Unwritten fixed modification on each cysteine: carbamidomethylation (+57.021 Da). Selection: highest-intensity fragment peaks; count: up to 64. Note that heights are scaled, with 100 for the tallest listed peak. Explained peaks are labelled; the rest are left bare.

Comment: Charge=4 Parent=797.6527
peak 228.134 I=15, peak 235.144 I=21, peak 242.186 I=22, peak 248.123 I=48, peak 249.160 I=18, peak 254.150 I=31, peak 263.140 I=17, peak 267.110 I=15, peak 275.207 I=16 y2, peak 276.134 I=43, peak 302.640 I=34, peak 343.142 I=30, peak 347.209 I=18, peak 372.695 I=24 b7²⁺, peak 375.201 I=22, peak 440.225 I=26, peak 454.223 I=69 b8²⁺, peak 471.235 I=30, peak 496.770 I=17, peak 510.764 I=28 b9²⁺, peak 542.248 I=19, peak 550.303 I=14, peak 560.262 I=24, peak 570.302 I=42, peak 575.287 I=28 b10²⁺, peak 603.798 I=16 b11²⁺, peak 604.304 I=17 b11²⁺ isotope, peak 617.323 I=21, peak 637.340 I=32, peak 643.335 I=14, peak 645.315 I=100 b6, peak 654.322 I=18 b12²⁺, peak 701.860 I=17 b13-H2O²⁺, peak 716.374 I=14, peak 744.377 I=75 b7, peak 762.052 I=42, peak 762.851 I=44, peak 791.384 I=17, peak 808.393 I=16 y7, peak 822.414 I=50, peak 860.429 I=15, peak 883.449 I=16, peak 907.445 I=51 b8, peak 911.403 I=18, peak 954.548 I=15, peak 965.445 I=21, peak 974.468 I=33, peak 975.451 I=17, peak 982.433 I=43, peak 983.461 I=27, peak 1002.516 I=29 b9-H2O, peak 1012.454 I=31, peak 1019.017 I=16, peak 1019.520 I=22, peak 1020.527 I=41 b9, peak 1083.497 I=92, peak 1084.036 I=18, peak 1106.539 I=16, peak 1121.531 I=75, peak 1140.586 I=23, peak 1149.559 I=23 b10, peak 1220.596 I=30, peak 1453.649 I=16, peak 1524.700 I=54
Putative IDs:
1) ALADHHVYLEGTLLKPNM[Oxidation]VTCGQSCTKK: 0.90
Mods: oxidation on M18 | Elemental formula: C136H223N39O43S3 | Calculated monoisotopic mass: 3186.5624 Da | Precursor mass error: +6.0 ppm | Explained intensity: 30% | Bonds covered: 9 of 27 | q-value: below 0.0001 | Observed mass: 3186.582 Da | Order not shown by the fragments: A1-H6, L13-C21, G22-T26

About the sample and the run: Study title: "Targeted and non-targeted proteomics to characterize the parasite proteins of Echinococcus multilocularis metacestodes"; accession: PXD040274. The sample derives from Echinococcus multilocularis. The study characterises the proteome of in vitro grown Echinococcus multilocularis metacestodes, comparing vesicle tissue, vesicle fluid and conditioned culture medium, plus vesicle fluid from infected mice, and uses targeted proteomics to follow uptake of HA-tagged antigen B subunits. Protease for the digest: trypsin. Precursors were fragmented using HCD.